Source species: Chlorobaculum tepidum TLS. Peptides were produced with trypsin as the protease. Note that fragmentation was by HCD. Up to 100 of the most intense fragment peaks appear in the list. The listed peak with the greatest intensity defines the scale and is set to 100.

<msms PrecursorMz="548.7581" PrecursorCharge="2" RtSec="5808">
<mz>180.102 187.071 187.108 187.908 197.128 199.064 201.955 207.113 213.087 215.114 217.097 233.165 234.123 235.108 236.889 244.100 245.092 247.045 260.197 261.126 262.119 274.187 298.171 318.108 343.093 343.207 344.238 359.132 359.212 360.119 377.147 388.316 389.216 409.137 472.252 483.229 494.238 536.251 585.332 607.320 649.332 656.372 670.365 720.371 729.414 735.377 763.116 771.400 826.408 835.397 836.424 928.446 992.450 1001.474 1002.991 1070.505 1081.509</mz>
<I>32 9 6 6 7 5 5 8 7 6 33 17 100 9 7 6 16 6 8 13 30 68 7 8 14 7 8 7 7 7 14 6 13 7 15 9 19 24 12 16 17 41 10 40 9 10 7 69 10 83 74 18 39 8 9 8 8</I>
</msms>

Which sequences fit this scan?
NFDALM[+15.9949]DVR, 0.99

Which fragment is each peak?
187.071 is DA internal, 234.123 is a2, 245.092 is b2-NH3, 262.119 is b2, 274.187 is y2, 359.132 is b3-H2O, 360.119 is b3-NH3, 377.147 is b3, 389.216 is y3, 472.252 is y4-CH4SO, 483.229 is y8-NH3^2, 536.251 is y4, 585.332 is y5-CH4SO, 649.332 is y5, 656.372 is y6-CH4SO, 720.371 is y6, 771.400 is y7-CH4SO, 835.397 is y7
Apparently also in the isolation window: LM[+15.9949]TQLFGDR (2+), giving 261.126 is b2, 494.238 is y4, 607.320 is y5, 735.377 is y6, 836.424 is y7